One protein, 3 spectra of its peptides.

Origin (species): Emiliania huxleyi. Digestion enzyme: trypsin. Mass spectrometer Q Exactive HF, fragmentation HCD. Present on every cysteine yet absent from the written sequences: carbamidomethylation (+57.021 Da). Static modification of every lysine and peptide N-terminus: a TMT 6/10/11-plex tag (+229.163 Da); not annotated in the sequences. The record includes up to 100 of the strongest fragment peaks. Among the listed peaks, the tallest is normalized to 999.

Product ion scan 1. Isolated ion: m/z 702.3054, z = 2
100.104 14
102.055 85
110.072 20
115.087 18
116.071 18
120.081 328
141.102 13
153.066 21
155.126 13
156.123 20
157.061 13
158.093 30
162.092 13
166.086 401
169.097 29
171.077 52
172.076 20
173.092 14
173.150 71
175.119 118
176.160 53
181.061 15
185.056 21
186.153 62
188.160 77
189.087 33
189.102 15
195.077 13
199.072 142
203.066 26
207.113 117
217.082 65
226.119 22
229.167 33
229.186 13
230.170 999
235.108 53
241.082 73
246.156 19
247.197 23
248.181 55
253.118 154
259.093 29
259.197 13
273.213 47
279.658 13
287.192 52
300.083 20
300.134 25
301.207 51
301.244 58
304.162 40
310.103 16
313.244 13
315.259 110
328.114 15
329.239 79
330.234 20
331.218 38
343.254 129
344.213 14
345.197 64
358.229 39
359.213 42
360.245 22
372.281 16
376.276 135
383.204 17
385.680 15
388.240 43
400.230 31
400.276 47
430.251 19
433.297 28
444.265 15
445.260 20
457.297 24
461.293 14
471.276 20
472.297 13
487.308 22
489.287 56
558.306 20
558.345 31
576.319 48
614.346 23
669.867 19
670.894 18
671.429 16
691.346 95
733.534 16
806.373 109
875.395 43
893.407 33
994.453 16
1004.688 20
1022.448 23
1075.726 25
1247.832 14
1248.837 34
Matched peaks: y1 +F at 166.086 | y2 +S at 253.118 | b1 +G at 287.192 | b2 +T at 388.240 | b3 +T at 489.287 | b4 +S at 576.319 | b5 +D at 691.346 | b6 +D at 806.373 | b7 +S at 893.407 | b8 +E at 1022.448 | y2-H2O at 235.108 | b3-H2O at 471.276 | b4-H2O at 558.306 | b7-H2O at 875.395 | a1 at 259.197 | a2 at 360.245 | a3 at 461.293 | a8 at 994.453 | immonium E at 102.055 | immonium F at 120.081 | tag ion at 230.170
ID: GTTSDDSEESF
Confidence: confident

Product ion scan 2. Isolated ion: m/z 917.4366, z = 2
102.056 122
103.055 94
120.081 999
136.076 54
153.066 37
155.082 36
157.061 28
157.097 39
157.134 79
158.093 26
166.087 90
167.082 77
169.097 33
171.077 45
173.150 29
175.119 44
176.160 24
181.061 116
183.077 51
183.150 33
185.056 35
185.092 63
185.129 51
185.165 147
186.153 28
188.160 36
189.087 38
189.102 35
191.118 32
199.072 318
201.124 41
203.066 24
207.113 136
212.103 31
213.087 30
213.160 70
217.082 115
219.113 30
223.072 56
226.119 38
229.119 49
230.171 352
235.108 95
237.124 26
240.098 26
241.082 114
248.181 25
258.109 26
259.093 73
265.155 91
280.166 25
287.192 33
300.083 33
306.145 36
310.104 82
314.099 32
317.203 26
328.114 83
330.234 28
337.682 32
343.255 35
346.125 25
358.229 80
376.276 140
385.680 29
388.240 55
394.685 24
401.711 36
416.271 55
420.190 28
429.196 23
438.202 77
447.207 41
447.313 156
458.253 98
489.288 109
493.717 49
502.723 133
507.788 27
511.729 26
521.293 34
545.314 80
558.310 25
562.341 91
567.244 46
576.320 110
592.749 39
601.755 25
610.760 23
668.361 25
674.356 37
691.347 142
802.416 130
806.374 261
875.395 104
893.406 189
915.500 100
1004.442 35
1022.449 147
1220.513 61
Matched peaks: y1 +F at 166.087 | y2 +V at 265.155 | b1 +G at 287.192 | b2 +T at 388.240 | b3 +T at 489.288 | b4 +S at 576.320 | b5 +D at 691.347 | b6 +D at 806.374 | b7 +S at 893.406 | b8 +E at 1022.449 | b4-H2O at 558.310 | b7-H2O at 875.395 | b8-H2O at 1004.442 | b10-H2O at 1220.513 | SFA internal at 306.145 | SEE-H2O internal at 328.114 | SEE internal at 346.125 | immonium E at 102.056 | immonium F at 120.081 | tag ion at 230.171
ID: GTTSDDSEESFAIVF
Confidence: confident

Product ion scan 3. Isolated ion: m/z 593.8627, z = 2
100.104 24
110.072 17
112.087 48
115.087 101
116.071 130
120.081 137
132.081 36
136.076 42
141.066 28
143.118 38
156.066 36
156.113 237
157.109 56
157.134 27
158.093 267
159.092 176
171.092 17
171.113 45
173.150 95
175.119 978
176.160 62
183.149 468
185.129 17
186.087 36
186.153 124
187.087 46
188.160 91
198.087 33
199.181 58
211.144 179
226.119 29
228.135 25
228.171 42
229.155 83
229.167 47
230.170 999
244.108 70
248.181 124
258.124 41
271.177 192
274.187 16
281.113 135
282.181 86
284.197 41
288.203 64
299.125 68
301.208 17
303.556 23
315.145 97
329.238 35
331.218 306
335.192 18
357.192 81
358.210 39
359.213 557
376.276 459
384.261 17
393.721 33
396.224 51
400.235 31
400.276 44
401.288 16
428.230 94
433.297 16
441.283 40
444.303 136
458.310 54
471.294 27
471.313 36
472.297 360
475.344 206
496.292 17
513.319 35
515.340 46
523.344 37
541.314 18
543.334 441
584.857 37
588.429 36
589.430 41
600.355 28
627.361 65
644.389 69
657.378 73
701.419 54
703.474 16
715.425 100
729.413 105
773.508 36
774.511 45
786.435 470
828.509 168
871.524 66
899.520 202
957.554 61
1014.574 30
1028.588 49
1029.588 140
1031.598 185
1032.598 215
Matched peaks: y1 +R at 175.119 | y2 +L at 288.203 | y3 +L at 401.288 | y4 +G at 458.310 | y5 +W at 644.389 | y6 +A at 715.425 | y7 +I at 828.509 | b1 +E at 359.213 | b2 +I at 472.297 | b3 +A at 543.334 | b4 +W at 729.413 | b5 +G at 786.435 | b6 +L at 899.520 | y1-H2O at 157.109 | y1-NH3 at 158.093 | y2-NH3 at 271.177 | y3-NH3 at 384.261 | y4-NH3 at 441.283 | y5-NH3 at 627.361 | a1 at 331.218 | a2 at 444.303 | a3 at 515.340 | a4 at 701.419 | a6 at 871.524 | p-H2O++ at 584.857 | GL-CO internal at 143.118 | IA-CO internal at 157.134 | GL internal at 171.113 | IA internal at 185.129 | WG internal at 244.108 | AW internal at 258.124 | GLL internal at 284.197 | AWG internal at 315.145 | WGL internal at 357.192 | IAWG internal at 428.230 | immonium R-NH3 at 112.087 | immonium W at 159.092 | tag ion at 230.170
ID: EIAWGLLR
Confidence: confident

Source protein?
Vacuolar proton pump subunit B (ATPVB, R1ESF0).

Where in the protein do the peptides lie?
GTTSDDSEESF (193-203), GTTSDDSEESFAIVF (193-207), EIAWGLLR (454-461).

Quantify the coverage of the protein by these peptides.
23 of its 484 residues (5%).